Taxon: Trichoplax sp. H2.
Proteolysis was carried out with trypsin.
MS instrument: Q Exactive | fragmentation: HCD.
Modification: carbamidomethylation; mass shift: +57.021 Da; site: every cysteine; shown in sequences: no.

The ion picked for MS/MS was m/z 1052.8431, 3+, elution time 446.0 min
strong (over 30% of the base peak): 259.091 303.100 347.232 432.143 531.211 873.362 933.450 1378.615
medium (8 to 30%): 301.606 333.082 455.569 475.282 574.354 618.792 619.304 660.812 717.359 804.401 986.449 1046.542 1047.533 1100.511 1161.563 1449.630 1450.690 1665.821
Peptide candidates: {"[Acetyl]-MEEVDNIILHTLSQIGCDLEDDVQSLK": "99%"}
Modified residues: acetylation on the N-terminus | Formula: C133H218N34O50S2 | Matched intensity: 82% | Bond coverage: 15 of 26 | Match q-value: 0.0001 | From protein: Coiled-coil domain-containing protein 22 homolog (TRIADDRAFT_30331, B3S6Z6) | Protein positions: 1-27 | Neutral mass: 3155.507 Da | Order taken from the database: M1-E2, D5-I7, L9-H10, T11-Q14, G16-C17, S25-K27
Peak labels: 347.232: y3 | 475.282: y4 | 574.354: y5 | 804.401: y7 | 933.450: y8 | 1046.542: y9 | 1161.563: y10 | 1378.615: y12 | 303.100: b2 | 432.143: b3 | 531.211: b4 | 873.362: b7 | 986.449: b8 | 618.792: b10^2 | 1665.821: b14 | 660.812: b11-NH3^2 | 717.359: b12-NH3^2 | 259.091: EE internal